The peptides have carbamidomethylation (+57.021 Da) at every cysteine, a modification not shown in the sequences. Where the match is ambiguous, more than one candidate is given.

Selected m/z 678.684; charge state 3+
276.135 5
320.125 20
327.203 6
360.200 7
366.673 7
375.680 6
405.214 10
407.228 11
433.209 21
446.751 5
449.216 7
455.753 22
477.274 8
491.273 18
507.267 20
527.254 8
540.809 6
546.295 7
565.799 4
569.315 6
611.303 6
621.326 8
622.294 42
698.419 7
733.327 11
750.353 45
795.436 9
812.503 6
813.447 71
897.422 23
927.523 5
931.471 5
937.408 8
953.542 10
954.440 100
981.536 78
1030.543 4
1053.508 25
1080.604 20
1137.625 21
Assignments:
y(3) +QGR: 360.200
y(4) +F: 507.267
y(5) +D: 622.294
y(6) +Q: 750.353
y(6)++: 375.680
y(7) +F: 897.422
y(7)++: 449.216
y(8) +G: 954.440
y(9) +V: 1053.508
y(9)++: 527.254
y(11)++ +PA: 611.303
b(6): 698.419
b(7) +D: 813.447
b(7)++: 407.228
b(8)++ +P: 455.753
b(9) +A: 981.536
b(9)++: 491.273
b(10) +V: 1080.604
b(10)++: 540.809
b(11) +G: 1137.625
b(11)++: 569.315
y(6)-NH3: 733.327
y(6)-H2O++: 366.673
y(8)-NH3: 937.408
b(7)-H2O: 795.436
b(8)-H2O++: 446.751
a(9): 953.542
internal FQ: 276.135
First choice: ILRESVDPAVGFQDFQGR
ID confidence: 0.99
Close rivals: none close
Molecular formula: C90H140N26O28
Calculated monoisotopic mass: 2033.0330 Da
Bond coverage: 10 of 17
Protein match: Succinate--CoA ligase [ADP-forming] subunit beta (sucC, Q1D6I9)
Position in protein: 144-161
Protein's organism: Myxococcus xanthus
Precursor neutral mass: 2033.030 Da
Residues the ladder does not order: I1-V6, Q16-R18

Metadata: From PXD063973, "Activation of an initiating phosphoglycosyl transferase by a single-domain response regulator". Sample organism: Myxococcus xanthus DK 1622. Sample conditions: strain: DK1622 background; material: cells. Digestion protease: trypsin. Mass spectrometer: Orbitrap Exploris 480. Fragmentation method: HCD.